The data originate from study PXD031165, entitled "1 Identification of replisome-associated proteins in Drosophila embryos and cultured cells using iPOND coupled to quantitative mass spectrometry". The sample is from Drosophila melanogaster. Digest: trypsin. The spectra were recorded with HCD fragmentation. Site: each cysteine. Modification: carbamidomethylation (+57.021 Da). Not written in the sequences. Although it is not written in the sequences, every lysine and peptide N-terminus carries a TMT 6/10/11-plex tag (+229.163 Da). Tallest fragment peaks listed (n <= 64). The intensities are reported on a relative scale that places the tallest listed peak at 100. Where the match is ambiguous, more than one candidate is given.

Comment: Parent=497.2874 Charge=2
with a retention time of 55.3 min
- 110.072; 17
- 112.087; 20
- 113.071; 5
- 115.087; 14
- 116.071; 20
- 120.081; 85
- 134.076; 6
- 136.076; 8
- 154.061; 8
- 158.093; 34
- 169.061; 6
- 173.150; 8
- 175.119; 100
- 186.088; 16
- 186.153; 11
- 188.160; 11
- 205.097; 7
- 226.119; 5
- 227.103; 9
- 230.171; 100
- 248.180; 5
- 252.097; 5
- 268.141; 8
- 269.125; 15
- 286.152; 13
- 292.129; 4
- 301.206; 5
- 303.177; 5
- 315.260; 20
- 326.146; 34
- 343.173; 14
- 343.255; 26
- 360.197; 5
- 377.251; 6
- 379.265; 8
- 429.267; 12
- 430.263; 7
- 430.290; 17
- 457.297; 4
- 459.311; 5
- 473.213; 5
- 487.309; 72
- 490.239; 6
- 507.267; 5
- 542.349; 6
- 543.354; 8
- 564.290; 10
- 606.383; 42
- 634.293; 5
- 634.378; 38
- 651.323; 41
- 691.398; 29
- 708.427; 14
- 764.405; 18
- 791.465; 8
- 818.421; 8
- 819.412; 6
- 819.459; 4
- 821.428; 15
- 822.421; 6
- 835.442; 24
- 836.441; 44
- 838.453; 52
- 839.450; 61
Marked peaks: 175.119 y1 | 303.177 y2 | 360.197 y3 | 507.267 y4 | 564.290 y5 | 651.323 y6 | 343.255 b1 | 430.290 b2 | 487.309 b3 | 634.378 b4 | 691.398 b5 | 819.459 b6 | 158.093 y1-NH3 | 286.152 y2-NH3 | 343.173 y3-NH3 | 490.239 y4-NH3 | 634.293 y6-NH3 | 315.260 a1 | 459.311 a3 | 606.383 a4 | 791.465 a6 | 186.088 internal-GQ | 205.097 internal-GF | 292.129 internal-SGF | 112.087 immonium R-NH3 | 120.081 immonium F | 230.171 cleaved tag
Peptide candidates:
  LSGFGQR - 0.99
Modifications: only the fixed ones; Elemental formula: C41[13C]4H73N12[15N]O12; Precursor mass error: -0.4 ppm; Explained intensity: 59%; Bond coverage: 6 of 6; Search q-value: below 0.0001; Organism: Drosophila melanogaster; Precursor neutral mass: 992.560 Da